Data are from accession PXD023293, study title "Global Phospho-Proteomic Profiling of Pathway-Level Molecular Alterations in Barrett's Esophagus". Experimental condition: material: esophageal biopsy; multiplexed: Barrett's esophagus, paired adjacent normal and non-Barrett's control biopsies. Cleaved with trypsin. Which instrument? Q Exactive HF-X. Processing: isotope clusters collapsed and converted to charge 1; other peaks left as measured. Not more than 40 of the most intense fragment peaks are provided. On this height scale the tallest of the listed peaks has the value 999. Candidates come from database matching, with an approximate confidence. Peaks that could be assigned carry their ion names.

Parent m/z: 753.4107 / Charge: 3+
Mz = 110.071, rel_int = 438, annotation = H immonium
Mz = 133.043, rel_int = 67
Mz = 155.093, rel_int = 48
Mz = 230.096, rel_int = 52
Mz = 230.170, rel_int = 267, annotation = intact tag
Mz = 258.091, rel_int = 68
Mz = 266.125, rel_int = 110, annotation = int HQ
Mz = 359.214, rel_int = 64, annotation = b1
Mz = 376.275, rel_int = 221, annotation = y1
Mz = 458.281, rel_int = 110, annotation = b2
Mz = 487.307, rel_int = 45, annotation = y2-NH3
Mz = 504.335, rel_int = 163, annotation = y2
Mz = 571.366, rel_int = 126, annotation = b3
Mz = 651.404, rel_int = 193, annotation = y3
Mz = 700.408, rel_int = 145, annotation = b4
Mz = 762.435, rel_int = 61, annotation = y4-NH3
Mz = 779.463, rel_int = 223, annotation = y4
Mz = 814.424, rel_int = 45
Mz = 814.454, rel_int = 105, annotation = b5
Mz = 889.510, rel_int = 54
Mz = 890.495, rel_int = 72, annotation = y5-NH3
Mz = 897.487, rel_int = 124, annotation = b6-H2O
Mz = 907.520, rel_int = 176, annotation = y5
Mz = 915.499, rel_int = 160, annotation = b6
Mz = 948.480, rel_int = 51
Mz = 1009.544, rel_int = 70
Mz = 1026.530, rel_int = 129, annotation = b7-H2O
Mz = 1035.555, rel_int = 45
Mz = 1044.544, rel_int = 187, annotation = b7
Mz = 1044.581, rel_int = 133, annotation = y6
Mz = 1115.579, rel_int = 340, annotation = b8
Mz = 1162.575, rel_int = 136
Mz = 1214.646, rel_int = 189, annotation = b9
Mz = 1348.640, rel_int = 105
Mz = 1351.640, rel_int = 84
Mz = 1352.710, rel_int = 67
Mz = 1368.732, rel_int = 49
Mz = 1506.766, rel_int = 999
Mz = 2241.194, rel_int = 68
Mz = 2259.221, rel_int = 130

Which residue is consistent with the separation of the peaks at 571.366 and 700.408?
gap=129.042; residue=glutamate (E); residue mass=129.043

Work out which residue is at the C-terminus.
K, lysine.

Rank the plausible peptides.
(tmt)-EVIENTEAVHQQFQK(tmt)
Confidence: almost certain, 99%